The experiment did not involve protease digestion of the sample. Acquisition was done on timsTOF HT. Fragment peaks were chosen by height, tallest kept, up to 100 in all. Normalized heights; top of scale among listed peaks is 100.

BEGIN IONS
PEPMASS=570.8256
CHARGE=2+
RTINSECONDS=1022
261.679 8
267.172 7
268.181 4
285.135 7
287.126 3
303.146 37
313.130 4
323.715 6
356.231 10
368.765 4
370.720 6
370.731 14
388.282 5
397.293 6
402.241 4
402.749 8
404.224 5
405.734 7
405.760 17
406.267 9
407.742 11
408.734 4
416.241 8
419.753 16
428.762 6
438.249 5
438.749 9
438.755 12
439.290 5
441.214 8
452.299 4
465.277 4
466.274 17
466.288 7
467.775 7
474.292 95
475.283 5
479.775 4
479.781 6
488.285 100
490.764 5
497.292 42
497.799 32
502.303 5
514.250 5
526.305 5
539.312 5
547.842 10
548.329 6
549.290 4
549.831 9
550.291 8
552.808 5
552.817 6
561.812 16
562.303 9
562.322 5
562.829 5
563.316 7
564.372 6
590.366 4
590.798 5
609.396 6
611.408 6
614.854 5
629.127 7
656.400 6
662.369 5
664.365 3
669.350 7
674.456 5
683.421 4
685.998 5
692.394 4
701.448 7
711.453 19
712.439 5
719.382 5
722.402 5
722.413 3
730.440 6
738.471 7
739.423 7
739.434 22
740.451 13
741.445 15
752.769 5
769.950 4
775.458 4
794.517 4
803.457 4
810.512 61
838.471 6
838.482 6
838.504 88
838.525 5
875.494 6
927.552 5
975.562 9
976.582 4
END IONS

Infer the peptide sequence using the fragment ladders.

The uncharged mass of the precursor at m/z 570.8256 (2+) is 1139.637 Da.

The y ladder begins at 19.018 (water plus a proton) and is read from the C-terminus:
y2 303.146: +284.128 = a gap, perhaps F + H
y4 549.290: +246.144 = a gap, perhaps F + V
y5 662.369: +113.079 = L/I
y6 719.382: +57.013 = G
y7 875.494: +156.112 = R
From the last y ion up to MH+: 265.15 = a gap, perhaps H + K

b fragments, read from the N-terminus, starting with one proton (1.007):
b ion 739.434: +738.427 = a gap that this step does not resolve
b ion 838.504: +99.070 = V
b ion 975.562: +137.058 = H
Step from the last b ion to MH+ less water: 147.07 = F

Given the precursor mass, the b ion at 739.434 and the y ion at 549.290 break bonds that are 147.07 apart: F

That gives [gap 265.15]RGLFVHF; these steps do not settle the rest. Leu and Ile weigh the same, so both are written L.

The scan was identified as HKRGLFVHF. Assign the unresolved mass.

- HK: calculated 265.154, observed 265.15
The peptide's calculated mass is 1139.635 Da.

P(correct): 99%
Fragment ions: 303.15 y2 | 549.29 y4 | 662.37 y5 | 719.38 y6 | 875.49 y7 | 438.25 y7^2 | 502.30 y8^2 | 739.43 b6 | 838.50 b7 | 419.75 b7^2 | 975.56 b8 | 488.29 b8^2 | 285.14 y2-18 | 722.41 b6-17 | 479.78 b8-17^2 | 810.51 a7 | 561.81 parent-18^2 | 562.30 parent-17^2 | 497.29 int. LFVH